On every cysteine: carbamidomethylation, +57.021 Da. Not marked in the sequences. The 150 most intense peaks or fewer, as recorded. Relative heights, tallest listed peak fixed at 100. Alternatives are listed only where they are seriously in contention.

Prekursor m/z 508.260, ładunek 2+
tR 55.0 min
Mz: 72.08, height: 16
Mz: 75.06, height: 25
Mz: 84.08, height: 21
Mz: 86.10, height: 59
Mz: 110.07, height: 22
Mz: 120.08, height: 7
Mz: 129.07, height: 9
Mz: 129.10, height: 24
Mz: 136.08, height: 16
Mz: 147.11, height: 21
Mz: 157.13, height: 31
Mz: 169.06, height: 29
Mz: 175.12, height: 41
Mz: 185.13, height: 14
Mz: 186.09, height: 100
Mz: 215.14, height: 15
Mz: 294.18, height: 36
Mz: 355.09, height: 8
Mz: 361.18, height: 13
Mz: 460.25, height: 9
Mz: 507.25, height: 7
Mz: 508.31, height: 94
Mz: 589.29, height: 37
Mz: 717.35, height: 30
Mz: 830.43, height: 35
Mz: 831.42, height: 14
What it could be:
* GQLQEVADR (prob. 99%)
Modifications: none; Monoisotopic mass: 1014.5094 Da; Bond coverage: 6 of 8; Protein match: Serine--tRNA ligase (serS, Q88FT2); Position in protein: 9-17; Organism: Pseudomonas putida; Precursor neutral mass: 1014.505 Da; Stretches of unproven order: G1-Q2, A7-D8
Fragment assignments: 72.08 V immonium; 86.10 L/I immonium; 169.06 b2-NH3; 175.12 y1; 186.09 b2; 361.18 y3; 460.25 y4; 589.29 y5; 717.35 y6; 830.43 y7

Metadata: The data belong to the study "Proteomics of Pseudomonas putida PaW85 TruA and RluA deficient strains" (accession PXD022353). Derived from Pseudomonas putida KT2440. Experimental condition: strain: PaW85 (KT2440 isogenic); material: whole cells; genotype: rluA deletion; medium: M9 glucose + casamino acids; time: mid-log phase. Enzyme used for proteolysis: trypsin. Instrument of acquisition: LTQ Orbitrap XL.